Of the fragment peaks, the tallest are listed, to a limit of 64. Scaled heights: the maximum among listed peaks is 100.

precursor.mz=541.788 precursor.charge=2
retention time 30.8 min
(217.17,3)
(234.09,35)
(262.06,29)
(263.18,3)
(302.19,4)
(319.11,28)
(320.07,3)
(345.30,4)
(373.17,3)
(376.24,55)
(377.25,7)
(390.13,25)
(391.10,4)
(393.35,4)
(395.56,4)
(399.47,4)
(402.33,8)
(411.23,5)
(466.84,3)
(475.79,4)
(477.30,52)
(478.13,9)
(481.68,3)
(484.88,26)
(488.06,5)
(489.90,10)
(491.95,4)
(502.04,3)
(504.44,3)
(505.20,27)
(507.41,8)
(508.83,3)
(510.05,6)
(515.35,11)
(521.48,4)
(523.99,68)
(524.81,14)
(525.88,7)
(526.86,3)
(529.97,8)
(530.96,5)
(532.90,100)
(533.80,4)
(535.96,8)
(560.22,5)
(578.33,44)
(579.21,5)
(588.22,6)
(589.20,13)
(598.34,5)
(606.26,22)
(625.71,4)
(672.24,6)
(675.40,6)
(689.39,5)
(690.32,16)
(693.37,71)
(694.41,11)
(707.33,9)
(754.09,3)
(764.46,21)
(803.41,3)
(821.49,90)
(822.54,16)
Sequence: NFGADTTK[TMT6plex] - 99%
Modifications: a TMT 6/10/11-plex tag on K8
Monoisotopic mass: 1081.5607 Da
Backbone bonds with an ion: 7 of 7
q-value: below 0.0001
Observed mass: 1081.561 Da
Fragment annotation:
a2	234.09
b2	262.06
b3-NH3	302.19
b3	319.11
b4-NH3	373.17
y1	376.24
y1 isotope	377.25
b4	390.13
b4 isotope	391.10
y6-H2O++	402.33
y6++	411.23
y2	477.30
y2 isotope	478.13
y7++	484.88
b5-NH3	488.06
b5	505.20
precursor-H2O++	532.90
y3	578.33
y3 isotope	579.21
b6-H2O	588.22
b6-NH3	589.20
b6	606.26
y4-H2O	675.40
b7-NH3	690.32
y4	693.37
y4 isotope	694.41
b7	707.33
y5	764.46
y6-H2O	803.41
y6	821.49
y6 isotope	822.54

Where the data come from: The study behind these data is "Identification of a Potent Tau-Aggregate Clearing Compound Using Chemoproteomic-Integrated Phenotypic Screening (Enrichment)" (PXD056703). Sample organism: Homo sapiens. Digestion protease: trypsin. Fragmentation: CID; instrument: Orbitrap Fusion Lumos. The fragment scans are low resolution (about ±0.5 m/z).